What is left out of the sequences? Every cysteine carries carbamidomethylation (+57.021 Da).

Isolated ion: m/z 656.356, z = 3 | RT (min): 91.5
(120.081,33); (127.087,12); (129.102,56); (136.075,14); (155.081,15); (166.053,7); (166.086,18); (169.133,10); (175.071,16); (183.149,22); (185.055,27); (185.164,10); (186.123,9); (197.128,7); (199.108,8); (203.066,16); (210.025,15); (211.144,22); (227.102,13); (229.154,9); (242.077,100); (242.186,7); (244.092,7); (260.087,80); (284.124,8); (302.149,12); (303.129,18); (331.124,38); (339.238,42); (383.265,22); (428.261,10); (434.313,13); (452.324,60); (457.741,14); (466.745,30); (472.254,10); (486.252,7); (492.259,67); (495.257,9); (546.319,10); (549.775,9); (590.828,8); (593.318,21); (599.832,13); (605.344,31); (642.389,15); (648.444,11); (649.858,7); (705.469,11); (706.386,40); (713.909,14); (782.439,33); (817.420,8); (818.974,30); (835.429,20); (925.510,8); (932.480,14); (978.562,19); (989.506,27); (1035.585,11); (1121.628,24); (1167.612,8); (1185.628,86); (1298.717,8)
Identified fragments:
127.087 → internal GP-28
155.081 → internal GP
166.053 → y1
169.133 → internal PV-28
175.071 → a2
183.149 → internal PI-28
185.055 → b2-18
197.128 → internal PV
199.108 → internal PE-28
203.066 → b2
211.144 → internal PI
227.102 → internal PE
242.077 → b3-18
242.186 → internal IK
260.087 → b3
284.124 → internal GPE
303.129 → a4
331.124 → b4
339.238 → internal PIK
428.261 → y4-64
452.324 → internal PIKI
457.741 → y8-18^2+
466.745 → y8^2+
486.252 → y9-18^2+
492.259 → y4
495.257 → y9^2+
593.318 → y11^2+
605.344 → y5
642.389 → y6-64
648.444 → internal PIKIPV
649.858 → y12^2+
706.386 → y6
713.909 → y13^2+
782.439 → b8
817.420 → y7-18
818.974 → y15^2+
835.429 → y7
925.510 → y9-64
932.480 → y8
978.562 → b10
989.506 → y9
1035.585 → b11
1121.628 → y11-64
1167.612 → y11-18
1185.628 → y11
1298.717 → y12
Possible peptides:
1. DSGAPIKIPVGPETLGRIM[+15.9949]: very high
Mods: oxidation on M19; Share of listed intensity explained: 80%; Bonds covered: 13 of 18; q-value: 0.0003; Protein match: ATP synthase F(1) complex subunit beta, mitochondrial (ATP5F1B, P06576); Protein's organism: Homo sapiens; Residues whose order the peaks leave open: D1-S2, P5-I6, P9-V10, G16-I18

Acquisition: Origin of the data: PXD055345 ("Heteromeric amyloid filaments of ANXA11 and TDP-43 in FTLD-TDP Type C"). Biological source: Homo sapiens. Experimental condition: material: prefrontal cortex, sarkosyl-insoluble filament extract; clinical group: FTLD-TDP type C; extract: sarkosyl-insoluble, chymotrypsin digest; fraction: 1. The digestion used chymotrypsin. Acquisition details: instrument Q Exactive Plus, fragmentation HCD.